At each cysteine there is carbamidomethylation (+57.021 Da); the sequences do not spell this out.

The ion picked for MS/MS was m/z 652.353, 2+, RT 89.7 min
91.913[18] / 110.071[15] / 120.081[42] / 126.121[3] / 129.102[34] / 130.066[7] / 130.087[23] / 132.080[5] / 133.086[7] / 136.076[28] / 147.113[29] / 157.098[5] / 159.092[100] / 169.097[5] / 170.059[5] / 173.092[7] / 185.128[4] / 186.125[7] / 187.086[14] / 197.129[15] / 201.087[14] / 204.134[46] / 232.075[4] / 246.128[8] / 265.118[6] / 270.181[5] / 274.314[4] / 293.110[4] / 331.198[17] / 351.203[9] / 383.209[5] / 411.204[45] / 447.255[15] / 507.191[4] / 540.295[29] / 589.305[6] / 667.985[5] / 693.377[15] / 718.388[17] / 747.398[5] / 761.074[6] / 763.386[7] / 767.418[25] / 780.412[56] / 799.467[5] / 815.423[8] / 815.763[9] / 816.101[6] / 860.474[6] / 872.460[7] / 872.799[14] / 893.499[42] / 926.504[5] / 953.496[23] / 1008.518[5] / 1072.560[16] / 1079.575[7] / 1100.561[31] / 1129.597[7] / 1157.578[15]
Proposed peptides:
1) (-17.03)-QIWLSRWFGK, probability 0.99
Elemental formula: C65H90N16O13 | Calculated mass: 1302.6873 Da | Share of listed intensity explained: 67% | Bond coverage: 8 of 9 | Taxon: Homo sapiens | Observed mass: 1302.691 Da | Residues the ladder does not order: Q1-I2
What each peak is: 147.113 = y_1 +K; 204.134 = y_2 +G; 351.203 = y_3 +F; 693.377 = y_5 +RW; 780.412 = y_6 +S; 893.499 = y_7 +L; 447.255 = y_7²⁺; 1079.575 = y_8 +W; 540.295 = y_8²⁺; 411.204 = b_3 +(-17.03)-QIW; 767.418 = b_6 +LSR; 953.496 = b_7 +W; 1100.561 = b_8 +F; 1157.578 = b_9 +G; 129.102 = y_1-H2O; 130.087 = y_1-NH3; 186.125 = y_2-H2O; 763.386 = y_6-NH3; 197.129 = a_2; 383.209 = a_3; 1129.597 = a_9; 120.081 = immonium F; 159.092 = immonium W

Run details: This one is from Homo sapiens. The sample: strain: U2OS; treatment: hydroxyurea; time: 2 h; extract: His10-SUMO-2 conjugate purification (denaturing). Digestion: trypsin. Tandem mass spectra were obtained by HCD.